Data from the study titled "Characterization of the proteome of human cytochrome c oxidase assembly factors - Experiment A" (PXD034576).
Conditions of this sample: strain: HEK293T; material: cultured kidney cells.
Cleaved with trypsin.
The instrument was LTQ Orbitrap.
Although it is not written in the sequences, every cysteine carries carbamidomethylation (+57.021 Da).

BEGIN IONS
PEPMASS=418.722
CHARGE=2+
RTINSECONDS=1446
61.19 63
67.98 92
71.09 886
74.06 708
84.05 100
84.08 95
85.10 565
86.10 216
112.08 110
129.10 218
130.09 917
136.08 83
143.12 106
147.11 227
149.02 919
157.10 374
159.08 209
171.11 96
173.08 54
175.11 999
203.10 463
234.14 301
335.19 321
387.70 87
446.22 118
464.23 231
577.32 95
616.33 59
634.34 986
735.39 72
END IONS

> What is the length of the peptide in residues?
Length: 8 residues.

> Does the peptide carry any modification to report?
No, none.

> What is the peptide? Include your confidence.
TTGIETSK
ID confidence: 99%

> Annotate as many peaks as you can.
a1 (74.06); imm(E-H2O) (84.05); imm(K-NH3) (84.08); imm(L/I) (86.10); y1-H2O (129.10); y1-NH3 (130.09); internal GI-CO (143.12); y1 (147.11); internal TG (159.08); internal GI (171.11); a2 (175.11); b2 (203.10); y2 (234.14); y3 (335.19); y4-H2O (446.22); y4 (464.23); y5 (577.32); y6-H2O (616.33); y6 (634.34); y7 (735.39)

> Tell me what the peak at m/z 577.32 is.
m/z 577.32 corresponds to y5, i.e. the last 5 residues (IETSK), charge 1+.

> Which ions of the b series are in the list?
b2.